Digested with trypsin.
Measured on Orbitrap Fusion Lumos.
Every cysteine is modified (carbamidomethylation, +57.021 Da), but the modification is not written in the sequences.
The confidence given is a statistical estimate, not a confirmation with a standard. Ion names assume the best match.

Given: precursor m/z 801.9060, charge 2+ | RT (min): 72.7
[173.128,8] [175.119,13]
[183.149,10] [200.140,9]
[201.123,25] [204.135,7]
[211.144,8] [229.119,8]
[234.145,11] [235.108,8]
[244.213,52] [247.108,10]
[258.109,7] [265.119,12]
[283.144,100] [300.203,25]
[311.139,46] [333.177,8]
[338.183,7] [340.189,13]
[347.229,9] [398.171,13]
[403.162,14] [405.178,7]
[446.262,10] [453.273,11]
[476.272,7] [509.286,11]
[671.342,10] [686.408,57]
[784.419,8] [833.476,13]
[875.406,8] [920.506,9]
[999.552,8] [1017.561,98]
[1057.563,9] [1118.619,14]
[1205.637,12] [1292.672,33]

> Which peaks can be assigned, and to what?
234.145,y2
347.229,y3
476.272,y4
686.408,y6
833.476,y7
920.506,y8
1017.561,y9
509.286,y9++
1118.619,y10
1205.637,y11
1292.672,y12
311.139,b2
398.171,b3
999.552,y9-H2O
283.144,a2
173.128,int(LS-CO)
183.149,int(PL-CO)
201.123,int(LS)
211.144,int(PL)
235.108,int(FS)
340.189,int(PLE)
453.273,int(PLEL)
671.342,int(PSFPLE)

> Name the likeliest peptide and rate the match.
YFSSTPSFPLELSK, very strong

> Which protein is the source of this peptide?
Protein kinase domain containing protein (EHI_110250, C4LU78), residues 239 to 252.

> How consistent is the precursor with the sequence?
From the calculated m/z, 801.9061, an error of -0.2 ppm follows.

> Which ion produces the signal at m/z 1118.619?
What appears at m/z 1118.619 is y10, namely the last 10 residues (TPSFPLELSK), charge 1+.

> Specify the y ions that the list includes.
y2, y3, y4, y6, y7, y8, y9, y10, y11 and y12.